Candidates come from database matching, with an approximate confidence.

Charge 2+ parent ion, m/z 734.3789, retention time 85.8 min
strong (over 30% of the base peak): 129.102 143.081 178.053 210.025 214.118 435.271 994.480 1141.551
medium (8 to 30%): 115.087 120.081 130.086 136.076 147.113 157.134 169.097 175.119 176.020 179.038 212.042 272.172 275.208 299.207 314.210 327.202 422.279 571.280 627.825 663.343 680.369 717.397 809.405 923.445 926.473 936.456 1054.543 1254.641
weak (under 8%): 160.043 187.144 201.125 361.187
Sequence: AAALFANEEEFKK (confidence 0.99)
Modifications: none
Elemental formula: C67H102N16O21
Monoisotopic mass: 1466.7405 Da
Matched intensity: 58%
Bond coverage: 10 of 12
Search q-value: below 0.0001
Protein match: LD30155p (lost, Q9VN21)
Residues: 70-82
Taxon: Drosophila melanogaster
Observed mass: 1466.743 Da
Residues whose order the peaks leave open: none
Explained peaks: 214.118 b3 | 1141.551 y9 | 994.480 y8 | 143.081 b2 | 129.102 y1-H2O | 923.445 y7 | 299.207 a4 | 120.081 Imm-F | 571.280 y9(2+) | 327.202 b4 | 147.113 y1 | 115.087 a2 | 627.825 y10(2+) | 1254.641 y10 | 130.086 y1-NH3 | 422.279 y3 | 275.208 y2 | 680.369 y5 | 809.405 y6 | 663.343 y11(2+)

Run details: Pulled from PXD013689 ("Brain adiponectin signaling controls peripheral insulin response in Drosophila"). Derived from Drosophila melanogaster. The sample: material: whole larvae lysate; extract: anti-Myc immunoprecipitation. Proteins were proteolysed with trypsin. Spectrometer: Q Exactive.